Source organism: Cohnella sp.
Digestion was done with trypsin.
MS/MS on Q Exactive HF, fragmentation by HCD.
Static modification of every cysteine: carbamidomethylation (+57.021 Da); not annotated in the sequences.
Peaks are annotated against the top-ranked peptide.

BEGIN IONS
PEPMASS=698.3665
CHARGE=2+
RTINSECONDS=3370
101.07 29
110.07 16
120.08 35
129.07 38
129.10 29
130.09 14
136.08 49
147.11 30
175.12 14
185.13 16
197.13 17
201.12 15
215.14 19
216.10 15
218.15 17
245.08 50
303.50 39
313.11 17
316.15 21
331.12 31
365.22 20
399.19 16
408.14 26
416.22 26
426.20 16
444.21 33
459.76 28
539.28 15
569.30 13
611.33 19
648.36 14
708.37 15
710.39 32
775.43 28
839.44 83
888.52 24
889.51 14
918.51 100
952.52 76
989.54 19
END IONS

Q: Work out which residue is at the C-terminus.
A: Lysine, symbol K.

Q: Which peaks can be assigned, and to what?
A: 147.11 is y1+ +K, 218.15 is y2+ +A, 365.22 is y3+ +F, 611.33 is y5+ +M(+15.99)V, 710.39 is y6+ +V, 839.44 is y7+ +E, 952.52 is y8+ +L, 129.07 is b2+ +GA, 216.10 is b3+ +S, 331.12 is b4+ +D, 444.21 is b5+ +L, 129.10 is y1-H2O+, 130.09 is y1-NH3+, 201.12 is y2-NH3+, 775.43 is y7-CH4SO+, 888.52 is y8-CH4SO+, 313.11 is b4-H2O+, 426.20 is b5-H2O+, 539.28 is b6-H2O+, 101.07 is a2+, 416.22 is a5+, 316.15 is internal SDL, 120.08 is F immonium

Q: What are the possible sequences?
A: GASDLLEVM(+15.99)VFAK [99%]

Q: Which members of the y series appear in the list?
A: y1, y2, y3, y5, y6, y7 and y8.

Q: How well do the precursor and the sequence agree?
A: The computed m/z is 698.3631; the error is therefore +4.9 ppm.

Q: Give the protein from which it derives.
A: Phosphoenolpyruvate carboxylase (ppc, A0ABT6TCB8, Cohnella hashimotonis), residues 507 to 519.